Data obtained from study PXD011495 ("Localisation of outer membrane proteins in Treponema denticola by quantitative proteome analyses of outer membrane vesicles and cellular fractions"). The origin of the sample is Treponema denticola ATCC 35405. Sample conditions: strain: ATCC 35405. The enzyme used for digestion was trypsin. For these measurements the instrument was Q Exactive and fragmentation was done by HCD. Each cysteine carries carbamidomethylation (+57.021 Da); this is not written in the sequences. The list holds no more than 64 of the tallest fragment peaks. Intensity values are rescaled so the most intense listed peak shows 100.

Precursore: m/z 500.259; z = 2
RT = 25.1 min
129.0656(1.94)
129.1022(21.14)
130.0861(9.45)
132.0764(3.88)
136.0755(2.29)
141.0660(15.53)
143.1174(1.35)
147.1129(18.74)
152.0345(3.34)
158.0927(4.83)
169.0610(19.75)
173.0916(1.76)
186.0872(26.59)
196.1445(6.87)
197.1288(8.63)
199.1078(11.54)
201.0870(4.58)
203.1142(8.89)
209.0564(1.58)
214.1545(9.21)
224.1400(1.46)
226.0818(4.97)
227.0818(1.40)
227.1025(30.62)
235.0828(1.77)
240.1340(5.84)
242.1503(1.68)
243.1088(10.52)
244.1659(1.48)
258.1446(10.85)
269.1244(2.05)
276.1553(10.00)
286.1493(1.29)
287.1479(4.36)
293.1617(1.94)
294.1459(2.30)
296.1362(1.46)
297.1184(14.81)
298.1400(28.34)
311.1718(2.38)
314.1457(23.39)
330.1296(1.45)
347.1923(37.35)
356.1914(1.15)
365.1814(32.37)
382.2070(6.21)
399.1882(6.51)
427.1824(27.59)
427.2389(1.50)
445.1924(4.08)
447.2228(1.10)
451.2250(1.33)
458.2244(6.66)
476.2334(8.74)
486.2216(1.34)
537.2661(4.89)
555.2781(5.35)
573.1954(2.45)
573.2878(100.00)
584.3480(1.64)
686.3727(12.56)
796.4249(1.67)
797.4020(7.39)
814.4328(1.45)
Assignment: ANQIPEAEK (0.99)
Molecular formula: C42H70N12O16
Backbone bonds with an ion: 7 of 8
Stretches of unproven order: A1-N2
Fragment matches:
129.0656(1.94) = none
129.1022(21.14) = y1-H2O
130.0861(9.45) = y1-NH3
132.0764(3.88) = none
136.0755(2.29) = none
141.0660(15.53) = none
143.1174(1.35) = none
147.1129(18.74) = y1
152.0345(3.34) = none
158.0927(4.83) = a2
169.0610(19.75) = b2-NH3
173.0916(1.76) = internal EA-CO
186.0872(26.59) = b2
196.1445(6.87) = none
197.1288(8.63) = none
199.1078(11.54) = internal PE-CO
201.0870(4.58) = internal EA
203.1142(8.89) = none
209.0564(1.58) = none
214.1545(9.21) = internal QI-CO
224.1400(1.46) = none
226.0818(4.97) = none
227.0818(1.40) = none
227.1025(30.62) = internal PE
235.0828(1.77) = none
240.1340(5.84) = none
242.1503(1.68) = internal QI
243.1088(10.52) = internal NQ
244.1659(1.48) = none
258.1446(10.85) = y2-H2O
269.1244(2.05) = none
276.1553(10.00) = y2
286.1493(1.29) = a3
287.1479(4.36) = y5^2
293.1617(1.94) = none
294.1459(2.30) = none
296.1362(1.46) = b3-H2O
297.1184(14.81) = b3-NH3
298.1400(28.34) = internal PEA
311.1718(2.38) = none
314.1457(23.39) = b3
330.1296(1.45) = internal EAE
347.1923(37.35) = y3
356.1914(1.15) = internal NQI
365.1814(32.37) = none
382.2070(6.21) = none
399.1882(6.51) = none
427.1824(27.59) = internal PEAE
427.2389(1.50) = none
445.1924(4.08) = none
447.2228(1.10) = none
451.2250(1.33) = none
458.2244(6.66) = y4-H2O
476.2334(8.74) = y4
486.2216(1.34) = none
537.2661(4.89) = none
555.2781(5.35) = y5-H2O
573.1954(2.45) = none
573.2878(100.00) = y5
584.3480(1.64) = none
686.3727(12.56) = y6
796.4249(1.67) = y7-H2O
797.4020(7.39) = y7-NH3
814.4328(1.45) = y7